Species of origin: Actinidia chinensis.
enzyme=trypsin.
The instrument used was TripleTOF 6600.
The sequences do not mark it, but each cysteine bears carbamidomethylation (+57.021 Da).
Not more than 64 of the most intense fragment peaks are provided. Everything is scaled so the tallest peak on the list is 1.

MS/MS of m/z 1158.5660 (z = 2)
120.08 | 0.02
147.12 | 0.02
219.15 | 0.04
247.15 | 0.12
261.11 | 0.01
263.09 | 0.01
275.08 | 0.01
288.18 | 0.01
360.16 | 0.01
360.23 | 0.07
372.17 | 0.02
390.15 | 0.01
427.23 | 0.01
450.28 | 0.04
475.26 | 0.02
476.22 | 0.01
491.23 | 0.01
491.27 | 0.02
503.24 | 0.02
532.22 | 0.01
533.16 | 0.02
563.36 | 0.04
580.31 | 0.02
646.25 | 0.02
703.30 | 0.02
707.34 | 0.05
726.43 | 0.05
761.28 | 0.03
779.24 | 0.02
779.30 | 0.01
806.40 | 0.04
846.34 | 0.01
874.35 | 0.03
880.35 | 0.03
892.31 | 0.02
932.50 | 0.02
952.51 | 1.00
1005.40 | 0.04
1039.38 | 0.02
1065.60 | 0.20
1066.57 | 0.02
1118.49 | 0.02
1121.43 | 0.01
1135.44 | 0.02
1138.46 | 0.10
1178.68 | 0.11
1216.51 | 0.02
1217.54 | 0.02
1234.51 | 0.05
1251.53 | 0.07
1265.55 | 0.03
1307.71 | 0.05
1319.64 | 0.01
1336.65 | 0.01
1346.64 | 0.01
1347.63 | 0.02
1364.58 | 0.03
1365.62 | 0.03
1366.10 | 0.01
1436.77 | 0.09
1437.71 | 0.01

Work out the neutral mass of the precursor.
The expression (m/z − 1.00728) × 2 evaluates to 2315.117 Da.

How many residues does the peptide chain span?
It has 19 residues.

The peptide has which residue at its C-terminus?
Residue: lysine (K).

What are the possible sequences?
VFIMDNCEELIPEYLGFVK
Confidence: firm
Other candidates: none close

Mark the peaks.
| m/z | ion |
|---|---|
| 147.12 | y1+ |
| 563.36 | y5+ |
| 726.43 | y6+ |
| 952.51 | y8+ |
| 1065.60 | y9+ |
| 1178.68 | y10+ |
| 1307.71 | y11+ |
| 1436.77 | y12+ |
| 247.15 | b2+ |
| 360.23 | b3+ |
| 491.27 | b4+ |
| 1138.46 | b9+ |
| 1251.53 | b10+ |
| 703.30 | b6-NH3+ |
| 1121.43 | b9-NH3+ |
| 1234.51 | b10-NH3+ |
| 1346.64 | b11-H2O+ |
| 219.15 | a2+ |
| 275.08 | int. NC |
| 533.16 | int. NCEE |
| 707.34 | int. PEYLGF |
| 120.08 | immonium F |

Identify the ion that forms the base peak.
The peak at m/z 952.51 is the ion y8+, which here means the last 8 residues (PEYLGFVK), charge 1+.

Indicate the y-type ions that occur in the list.
y1, y5, y6, y8, y9, y10, y11 and y12.

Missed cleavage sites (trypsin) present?
It has none.

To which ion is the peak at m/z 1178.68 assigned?
You are looking at y10+ at m/z 1178.68, which corresponds to the last 10 residues (LIPEYLGFVK), charge 1+.